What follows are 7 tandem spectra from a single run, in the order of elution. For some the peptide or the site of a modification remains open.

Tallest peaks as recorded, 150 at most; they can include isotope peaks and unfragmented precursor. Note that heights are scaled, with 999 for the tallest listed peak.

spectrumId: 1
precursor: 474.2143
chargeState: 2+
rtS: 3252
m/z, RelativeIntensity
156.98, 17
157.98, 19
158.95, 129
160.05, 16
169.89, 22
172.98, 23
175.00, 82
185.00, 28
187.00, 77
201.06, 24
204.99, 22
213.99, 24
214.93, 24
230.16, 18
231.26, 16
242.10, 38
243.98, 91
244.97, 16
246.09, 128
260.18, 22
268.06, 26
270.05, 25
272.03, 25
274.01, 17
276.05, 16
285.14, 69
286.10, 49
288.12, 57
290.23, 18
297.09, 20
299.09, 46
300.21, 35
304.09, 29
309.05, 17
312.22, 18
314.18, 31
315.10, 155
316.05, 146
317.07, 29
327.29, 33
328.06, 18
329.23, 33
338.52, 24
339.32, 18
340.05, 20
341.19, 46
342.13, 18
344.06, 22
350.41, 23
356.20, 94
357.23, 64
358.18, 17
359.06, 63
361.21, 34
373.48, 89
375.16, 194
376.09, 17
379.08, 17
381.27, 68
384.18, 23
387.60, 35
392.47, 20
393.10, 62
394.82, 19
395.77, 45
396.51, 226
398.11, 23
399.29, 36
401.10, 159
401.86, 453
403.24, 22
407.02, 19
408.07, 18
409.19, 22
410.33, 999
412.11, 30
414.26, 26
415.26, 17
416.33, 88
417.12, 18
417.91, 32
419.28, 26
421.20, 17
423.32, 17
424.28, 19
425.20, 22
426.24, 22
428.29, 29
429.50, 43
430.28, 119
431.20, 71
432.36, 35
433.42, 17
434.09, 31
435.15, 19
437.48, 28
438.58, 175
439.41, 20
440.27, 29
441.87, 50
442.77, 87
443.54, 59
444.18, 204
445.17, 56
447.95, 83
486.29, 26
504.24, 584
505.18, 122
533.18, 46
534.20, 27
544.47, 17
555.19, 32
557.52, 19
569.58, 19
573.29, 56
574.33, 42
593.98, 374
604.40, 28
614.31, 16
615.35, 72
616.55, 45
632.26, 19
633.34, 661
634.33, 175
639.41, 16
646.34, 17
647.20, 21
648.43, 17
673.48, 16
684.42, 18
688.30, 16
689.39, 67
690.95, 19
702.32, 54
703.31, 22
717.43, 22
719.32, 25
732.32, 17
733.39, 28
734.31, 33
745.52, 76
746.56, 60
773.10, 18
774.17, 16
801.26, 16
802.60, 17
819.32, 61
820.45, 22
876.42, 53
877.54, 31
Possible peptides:
* AGWEEEAR [99%]
Monoisotopic mass: 946.4145 Da; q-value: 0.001
Annotated peaks:
y1 175.00
y2 246.09
y3 375.16
y4 504.24
y5 633.34
y6 819.32
y6++ 410.33
y7 876.42
y7++ 438.58
b3 315.10
b4 444.18
b5 573.29
b6 702.32
y6-H2O++ 401.10
b3-H2O 297.09
b4-H2O 426.24
b5-H2O 555.19
immonium W 158.95
y3 isotope 376.09
b4 isotope 445.17
y4 isotope 505.18
y5 isotope 634.33
b6 isotope 703.31
y6 isotope 820.45
y7 isotope 877.54

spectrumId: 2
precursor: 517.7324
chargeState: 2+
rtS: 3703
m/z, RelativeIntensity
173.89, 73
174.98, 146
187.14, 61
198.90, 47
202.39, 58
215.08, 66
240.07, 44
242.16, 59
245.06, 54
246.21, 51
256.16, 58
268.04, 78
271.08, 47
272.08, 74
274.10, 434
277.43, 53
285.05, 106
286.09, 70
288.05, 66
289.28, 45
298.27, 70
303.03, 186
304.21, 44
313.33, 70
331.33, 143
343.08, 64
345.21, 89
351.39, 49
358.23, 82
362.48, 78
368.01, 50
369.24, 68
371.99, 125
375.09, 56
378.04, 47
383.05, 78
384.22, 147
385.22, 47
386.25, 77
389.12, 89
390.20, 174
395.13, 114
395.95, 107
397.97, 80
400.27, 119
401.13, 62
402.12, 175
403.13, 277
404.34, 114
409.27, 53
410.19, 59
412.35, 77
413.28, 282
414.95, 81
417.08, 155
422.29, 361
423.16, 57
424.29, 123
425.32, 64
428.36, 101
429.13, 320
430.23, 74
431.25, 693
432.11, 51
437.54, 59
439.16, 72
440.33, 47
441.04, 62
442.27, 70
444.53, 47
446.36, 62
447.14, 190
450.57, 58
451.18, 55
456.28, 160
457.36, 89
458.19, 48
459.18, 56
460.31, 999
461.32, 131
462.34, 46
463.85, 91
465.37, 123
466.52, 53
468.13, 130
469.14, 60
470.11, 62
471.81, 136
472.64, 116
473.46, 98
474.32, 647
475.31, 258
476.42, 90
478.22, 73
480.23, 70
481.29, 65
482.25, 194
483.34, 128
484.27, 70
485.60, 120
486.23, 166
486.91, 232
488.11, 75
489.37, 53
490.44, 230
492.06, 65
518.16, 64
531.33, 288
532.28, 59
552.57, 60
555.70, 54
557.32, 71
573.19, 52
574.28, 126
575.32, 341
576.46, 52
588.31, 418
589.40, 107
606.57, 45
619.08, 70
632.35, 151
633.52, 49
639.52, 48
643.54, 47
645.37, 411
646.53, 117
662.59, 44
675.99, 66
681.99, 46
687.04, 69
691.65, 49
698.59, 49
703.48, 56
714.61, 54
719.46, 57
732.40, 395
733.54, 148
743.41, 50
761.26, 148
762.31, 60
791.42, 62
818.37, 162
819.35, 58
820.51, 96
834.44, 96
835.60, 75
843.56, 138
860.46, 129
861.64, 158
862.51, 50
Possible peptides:
* (+42.01)-MESGGAGEVR [99%]
Monoisotopic mass: 1033.4499 Da; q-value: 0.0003
Annotated peaks:
y2 274.10
y3 403.13
y4 460.31
y5 531.33
y6 588.31
y7 645.37
y8 732.40
y9++ 431.25
b2 303.03
b3 390.20
b4 447.14
b6 575.32
b7 632.35
b8 761.26
b9 860.46
y3-NH3 386.25
y4-H2O 442.27
b2-H2O 285.05
b4-H2O 429.13
b5-H2O 486.23
b4-H2O isotope 430.23
y4 isotope 461.32
y5 isotope 532.28
b6 isotope 576.46
y6 isotope 589.40
b7 isotope 633.52
y7 isotope 646.53
y8 isotope 733.54
b8 isotope 762.31

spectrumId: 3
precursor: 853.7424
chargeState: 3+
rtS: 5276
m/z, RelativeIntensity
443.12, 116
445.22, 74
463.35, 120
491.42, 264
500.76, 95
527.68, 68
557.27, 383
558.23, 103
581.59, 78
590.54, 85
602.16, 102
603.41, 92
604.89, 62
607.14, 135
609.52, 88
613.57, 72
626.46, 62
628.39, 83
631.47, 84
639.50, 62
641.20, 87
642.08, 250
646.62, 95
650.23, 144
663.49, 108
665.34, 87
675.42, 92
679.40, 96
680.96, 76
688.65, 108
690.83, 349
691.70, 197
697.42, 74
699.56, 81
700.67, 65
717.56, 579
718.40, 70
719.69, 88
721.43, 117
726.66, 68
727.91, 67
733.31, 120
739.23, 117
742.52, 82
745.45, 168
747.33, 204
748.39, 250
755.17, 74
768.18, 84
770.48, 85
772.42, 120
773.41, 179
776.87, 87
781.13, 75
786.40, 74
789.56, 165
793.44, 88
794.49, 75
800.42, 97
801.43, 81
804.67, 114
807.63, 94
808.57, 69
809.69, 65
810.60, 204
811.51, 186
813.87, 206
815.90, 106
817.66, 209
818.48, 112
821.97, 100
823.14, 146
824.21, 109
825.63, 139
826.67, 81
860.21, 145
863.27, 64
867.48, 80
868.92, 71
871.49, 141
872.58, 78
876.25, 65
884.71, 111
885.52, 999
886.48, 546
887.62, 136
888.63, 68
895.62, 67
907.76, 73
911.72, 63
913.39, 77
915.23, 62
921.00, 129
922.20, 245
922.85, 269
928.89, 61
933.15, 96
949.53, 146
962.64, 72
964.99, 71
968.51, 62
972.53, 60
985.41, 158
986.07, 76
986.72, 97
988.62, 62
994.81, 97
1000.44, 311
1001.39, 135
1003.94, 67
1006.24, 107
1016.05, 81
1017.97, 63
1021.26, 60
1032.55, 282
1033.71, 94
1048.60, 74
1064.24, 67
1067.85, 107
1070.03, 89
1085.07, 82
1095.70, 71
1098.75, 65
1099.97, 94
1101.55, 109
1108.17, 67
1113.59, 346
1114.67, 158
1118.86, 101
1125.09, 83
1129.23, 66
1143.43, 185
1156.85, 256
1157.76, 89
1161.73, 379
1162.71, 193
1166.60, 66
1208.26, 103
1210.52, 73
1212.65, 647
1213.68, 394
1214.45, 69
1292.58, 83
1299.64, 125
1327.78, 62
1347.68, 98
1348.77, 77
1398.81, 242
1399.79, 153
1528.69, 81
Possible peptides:
* (+42.01)-ATGGDRAAEELVSVEM(+15.99)PAPEGWTK [98%]
Monoisotopic mass: 2558.1959 Da; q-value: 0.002
Annotated peaks:
y4 491.42
y6 717.56
y8 885.52
y9 1032.55
y10 1161.73
y12 1347.68
b8 742.52
b9 871.49
b10 1000.44
b11 1113.59
b11++ 557.27
b12 1212.65
b12++ 607.14
b13 1299.64
b14 1398.81
b18++ 922.20
b22++ 1156.85
y7-H2O 770.48
b14-H2O++ 690.83
y6 isotope 718.40
b9 isotope 872.58
b10 isotope 1001.39
y9 isotope 1033.71
b11 isotope 1114.67
y10 isotope 1162.71
b12 isotope 1213.68
y12 isotope 1348.77
b14 isotope 1399.79

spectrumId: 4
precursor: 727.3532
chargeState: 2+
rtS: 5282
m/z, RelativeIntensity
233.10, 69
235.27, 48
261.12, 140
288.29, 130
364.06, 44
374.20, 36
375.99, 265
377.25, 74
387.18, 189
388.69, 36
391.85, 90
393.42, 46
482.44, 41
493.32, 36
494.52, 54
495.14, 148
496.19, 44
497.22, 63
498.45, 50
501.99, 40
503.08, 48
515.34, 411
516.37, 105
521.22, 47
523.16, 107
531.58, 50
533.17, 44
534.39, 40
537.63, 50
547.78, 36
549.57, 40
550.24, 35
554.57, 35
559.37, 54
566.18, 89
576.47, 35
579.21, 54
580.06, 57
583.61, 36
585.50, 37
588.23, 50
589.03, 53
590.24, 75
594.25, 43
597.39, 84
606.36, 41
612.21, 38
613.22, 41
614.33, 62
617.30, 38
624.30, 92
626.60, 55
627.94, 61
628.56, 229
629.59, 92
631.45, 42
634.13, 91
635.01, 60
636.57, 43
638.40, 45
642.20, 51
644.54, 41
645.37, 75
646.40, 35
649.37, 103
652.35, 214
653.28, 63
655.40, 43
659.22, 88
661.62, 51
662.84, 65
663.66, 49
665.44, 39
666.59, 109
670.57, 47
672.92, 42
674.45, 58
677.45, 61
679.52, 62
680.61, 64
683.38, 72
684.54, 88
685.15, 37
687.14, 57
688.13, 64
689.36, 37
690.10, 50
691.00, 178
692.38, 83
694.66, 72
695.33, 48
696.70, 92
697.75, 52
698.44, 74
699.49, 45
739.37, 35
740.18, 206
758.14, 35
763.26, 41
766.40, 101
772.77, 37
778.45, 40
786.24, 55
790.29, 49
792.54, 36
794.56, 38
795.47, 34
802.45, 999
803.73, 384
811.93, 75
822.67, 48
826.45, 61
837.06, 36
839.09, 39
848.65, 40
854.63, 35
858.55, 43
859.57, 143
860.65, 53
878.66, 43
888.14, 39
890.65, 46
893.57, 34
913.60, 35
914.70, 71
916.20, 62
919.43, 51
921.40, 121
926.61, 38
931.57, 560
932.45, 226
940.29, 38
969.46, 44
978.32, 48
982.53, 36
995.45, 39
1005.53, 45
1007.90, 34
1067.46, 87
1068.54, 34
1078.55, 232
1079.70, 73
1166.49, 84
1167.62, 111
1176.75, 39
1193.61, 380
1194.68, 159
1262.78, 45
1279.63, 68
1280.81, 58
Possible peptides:
* MEDFESSLQVLR [99%]
Monoisotopic mass: 1452.6919 Da; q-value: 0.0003
Annotated peaks:
y2 288.29
y3 387.18
y4 515.34
y5 628.56
y7 802.45
y8 931.57
y9 1078.55
y10 1193.61
y10++ 597.39
b2 261.12
b3 375.99
b4 523.16
b5 652.35
b9 1067.46
b10 1166.49
b11 1279.63
y6-NH3 698.44
b5-H2O 634.13
b8-H2O 921.40
a2 233.10
a4 495.14
a5 624.30
y4 isotope 516.37
y5 isotope 629.59
b5 isotope 653.28
y6-NH3 isotope 699.49
y8 isotope 932.45
b9 isotope 1068.54
y9 isotope 1079.70
y10 isotope 1194.68
b11 isotope 1280.81

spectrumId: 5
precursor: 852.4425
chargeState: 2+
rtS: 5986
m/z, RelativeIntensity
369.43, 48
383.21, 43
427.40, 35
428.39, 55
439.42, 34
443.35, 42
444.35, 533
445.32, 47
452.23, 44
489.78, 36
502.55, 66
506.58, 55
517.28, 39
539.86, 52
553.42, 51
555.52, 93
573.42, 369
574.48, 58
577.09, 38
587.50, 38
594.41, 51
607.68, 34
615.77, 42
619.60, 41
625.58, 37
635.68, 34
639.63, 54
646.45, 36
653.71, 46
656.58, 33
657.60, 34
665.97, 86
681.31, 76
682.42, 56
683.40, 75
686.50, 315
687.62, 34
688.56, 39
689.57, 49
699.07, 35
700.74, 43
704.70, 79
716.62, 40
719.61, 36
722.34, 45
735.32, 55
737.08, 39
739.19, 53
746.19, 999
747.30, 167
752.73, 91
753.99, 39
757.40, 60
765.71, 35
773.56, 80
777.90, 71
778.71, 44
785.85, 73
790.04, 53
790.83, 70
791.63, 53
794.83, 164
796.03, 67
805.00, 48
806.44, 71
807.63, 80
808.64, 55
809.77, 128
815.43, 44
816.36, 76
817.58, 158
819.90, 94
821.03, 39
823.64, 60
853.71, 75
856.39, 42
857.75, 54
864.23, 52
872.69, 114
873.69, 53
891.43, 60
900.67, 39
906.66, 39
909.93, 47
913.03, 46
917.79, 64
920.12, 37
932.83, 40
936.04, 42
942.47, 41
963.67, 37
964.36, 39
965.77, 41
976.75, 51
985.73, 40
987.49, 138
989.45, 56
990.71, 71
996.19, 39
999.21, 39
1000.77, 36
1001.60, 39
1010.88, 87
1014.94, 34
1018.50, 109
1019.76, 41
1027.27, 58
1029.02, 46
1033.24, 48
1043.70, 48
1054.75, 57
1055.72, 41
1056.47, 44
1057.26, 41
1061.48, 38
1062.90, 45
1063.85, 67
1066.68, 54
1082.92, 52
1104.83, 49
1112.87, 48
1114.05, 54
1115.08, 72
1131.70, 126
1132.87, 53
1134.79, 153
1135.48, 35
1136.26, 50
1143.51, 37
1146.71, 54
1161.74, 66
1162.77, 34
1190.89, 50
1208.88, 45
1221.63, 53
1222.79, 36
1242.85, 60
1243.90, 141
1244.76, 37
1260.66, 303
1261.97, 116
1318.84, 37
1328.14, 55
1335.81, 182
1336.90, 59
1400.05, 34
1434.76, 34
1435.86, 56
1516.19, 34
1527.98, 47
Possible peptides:
* GVLVNSFDWLEPTAR [99%]
Monoisotopic mass: 1702.8679 Da; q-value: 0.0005
Annotated peaks:
y4 444.35
y5 573.42
y6 686.50
y7 872.69
y8 987.49
y9 1134.79
y10 1221.63
y11 1335.81
y12 1434.76
b4 369.43
b9 1018.50
b10 1131.70
b11 1260.66
y5-H2O 555.52
b6-NH3 553.42
b9-NH3 1001.60
y4 isotope 445.32
y5 isotope 574.48
y6 isotope 687.62
y7 isotope 873.69
b10 isotope 1132.87
y10 isotope 1222.79
y11 isotope 1336.90

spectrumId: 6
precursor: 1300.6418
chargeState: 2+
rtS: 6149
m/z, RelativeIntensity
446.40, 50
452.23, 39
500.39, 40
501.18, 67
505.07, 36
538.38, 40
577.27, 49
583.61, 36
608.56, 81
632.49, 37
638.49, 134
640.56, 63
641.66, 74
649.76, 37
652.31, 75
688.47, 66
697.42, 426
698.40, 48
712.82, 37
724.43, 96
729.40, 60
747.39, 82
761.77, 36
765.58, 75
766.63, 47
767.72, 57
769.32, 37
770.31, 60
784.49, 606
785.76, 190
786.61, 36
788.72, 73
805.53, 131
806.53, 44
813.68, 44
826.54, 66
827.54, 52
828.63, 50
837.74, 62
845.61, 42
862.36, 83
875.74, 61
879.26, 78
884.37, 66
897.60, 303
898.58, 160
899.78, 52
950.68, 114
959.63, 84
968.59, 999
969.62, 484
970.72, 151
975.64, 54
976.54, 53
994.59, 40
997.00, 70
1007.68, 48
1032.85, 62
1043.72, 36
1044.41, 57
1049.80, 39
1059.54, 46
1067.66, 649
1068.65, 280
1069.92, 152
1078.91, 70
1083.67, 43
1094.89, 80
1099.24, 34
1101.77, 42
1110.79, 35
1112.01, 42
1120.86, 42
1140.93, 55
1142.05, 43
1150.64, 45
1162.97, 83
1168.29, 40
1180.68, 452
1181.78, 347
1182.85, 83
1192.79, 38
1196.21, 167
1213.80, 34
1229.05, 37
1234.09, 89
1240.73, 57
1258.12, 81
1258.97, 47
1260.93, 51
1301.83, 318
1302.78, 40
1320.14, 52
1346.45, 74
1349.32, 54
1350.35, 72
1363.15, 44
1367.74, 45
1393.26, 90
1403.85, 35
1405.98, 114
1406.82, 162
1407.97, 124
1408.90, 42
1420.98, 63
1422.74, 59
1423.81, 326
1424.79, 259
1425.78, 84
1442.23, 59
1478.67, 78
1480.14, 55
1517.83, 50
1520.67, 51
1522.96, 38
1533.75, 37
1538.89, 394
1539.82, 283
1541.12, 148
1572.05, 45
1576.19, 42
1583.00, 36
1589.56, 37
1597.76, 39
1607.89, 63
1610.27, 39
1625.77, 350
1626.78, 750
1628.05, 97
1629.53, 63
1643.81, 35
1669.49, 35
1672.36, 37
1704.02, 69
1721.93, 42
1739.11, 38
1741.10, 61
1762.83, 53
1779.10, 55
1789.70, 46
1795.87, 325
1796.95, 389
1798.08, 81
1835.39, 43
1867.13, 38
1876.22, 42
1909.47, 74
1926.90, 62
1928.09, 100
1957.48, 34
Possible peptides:
* (-17.03)-QVFSTQMGLSDQDIVALSGGHTLGR [99%]
Monoisotopic mass: 2599.2701 Da; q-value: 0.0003
Annotated peaks:
y4 446.40
y7 697.42
y8 784.49
y9 897.60
y10 968.59
y11 1067.66
y12 1180.68
y14 1423.81
y15 1538.89
y16 1625.77
y18 1795.87
b7 805.53
b8 862.36
b9 975.64
b14 1533.75
y14-NH3 1406.82
y16-H2O 1607.89
y17-NH3 1721.93
y7 isotope 698.40
b7 isotope 806.53
y9 isotope 898.58
y10 isotope 969.62
y11 isotope 1068.65
y12 isotope 1181.78
y14-NH3 isotope 1407.97
y14 isotope 1424.79
y15 isotope 1539.82
y18 isotope 1796.95

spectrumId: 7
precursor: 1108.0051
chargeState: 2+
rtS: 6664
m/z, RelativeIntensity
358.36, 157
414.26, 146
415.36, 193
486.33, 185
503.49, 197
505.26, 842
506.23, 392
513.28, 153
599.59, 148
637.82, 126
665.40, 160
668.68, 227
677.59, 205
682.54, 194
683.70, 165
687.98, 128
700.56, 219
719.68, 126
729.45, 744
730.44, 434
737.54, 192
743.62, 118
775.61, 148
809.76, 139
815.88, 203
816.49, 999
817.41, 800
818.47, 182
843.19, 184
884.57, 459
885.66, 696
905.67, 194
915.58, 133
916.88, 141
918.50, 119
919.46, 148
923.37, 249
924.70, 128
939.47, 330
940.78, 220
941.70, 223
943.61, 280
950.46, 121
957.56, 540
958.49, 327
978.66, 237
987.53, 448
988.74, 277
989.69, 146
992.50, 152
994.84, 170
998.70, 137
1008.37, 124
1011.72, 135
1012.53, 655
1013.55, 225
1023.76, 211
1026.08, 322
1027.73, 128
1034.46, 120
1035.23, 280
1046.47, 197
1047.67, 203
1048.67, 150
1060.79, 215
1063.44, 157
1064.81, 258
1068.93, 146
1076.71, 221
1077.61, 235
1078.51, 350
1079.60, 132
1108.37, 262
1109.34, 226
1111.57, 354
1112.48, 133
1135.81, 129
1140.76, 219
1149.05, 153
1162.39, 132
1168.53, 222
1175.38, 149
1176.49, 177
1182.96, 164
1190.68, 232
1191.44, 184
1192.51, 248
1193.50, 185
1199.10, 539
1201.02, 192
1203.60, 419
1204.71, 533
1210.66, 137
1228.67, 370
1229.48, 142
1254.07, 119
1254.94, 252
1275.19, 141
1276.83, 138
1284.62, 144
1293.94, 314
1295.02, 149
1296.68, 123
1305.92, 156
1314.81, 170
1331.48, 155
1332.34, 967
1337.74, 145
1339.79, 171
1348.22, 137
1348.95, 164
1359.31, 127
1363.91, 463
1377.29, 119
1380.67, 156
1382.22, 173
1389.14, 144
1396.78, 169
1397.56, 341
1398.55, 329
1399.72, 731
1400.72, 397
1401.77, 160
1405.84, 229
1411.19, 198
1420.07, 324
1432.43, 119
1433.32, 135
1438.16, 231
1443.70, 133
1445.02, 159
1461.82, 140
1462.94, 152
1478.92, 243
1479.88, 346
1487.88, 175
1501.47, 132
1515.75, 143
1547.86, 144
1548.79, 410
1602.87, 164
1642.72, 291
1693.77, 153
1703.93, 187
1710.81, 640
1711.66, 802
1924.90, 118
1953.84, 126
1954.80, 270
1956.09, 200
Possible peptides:
* TTFYTSDPVVGYTDYPFLE [75%]
Annotated peaks:
y4 505.26
y7 884.57
y10 1203.60
y12 1399.72
b4 513.28
b7 816.49
b9 1012.53
b10 1111.57
b11 1168.53
b15 1710.81
y11-H2O 1284.62
b9 isotope 1013.55
b10 isotope 1112.48
y12 isotope 1400.72
b15 isotope 1711.66

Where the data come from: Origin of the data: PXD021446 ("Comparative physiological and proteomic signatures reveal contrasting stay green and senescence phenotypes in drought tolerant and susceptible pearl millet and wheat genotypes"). Species listed for the study: Triticum aestivum and [Pennisetum] glaucum subsp. monodii. SDS/phenol protein extraction, SDS-PAGE pre-fractionation, in-gel trypsin digestion; 1 µg peptides on EASY-Spray C18 50 cm column, 90 min gradient, nESI-MS/MS on LTQ Orbitrap Elite, top-20 CID data-dependent acquisition; NSAF label-free quantification. Experimental condition: extract: total protein, SDS-PAGE pre-fractionated, in-gel tryptic digest. Enzyme used for proteolysis: trypsin. Data were collected with CID fragmentation on LTQ Orbitrap Elite. Low-resolution MS/MS; allow 0.5 m/z on fragment masses.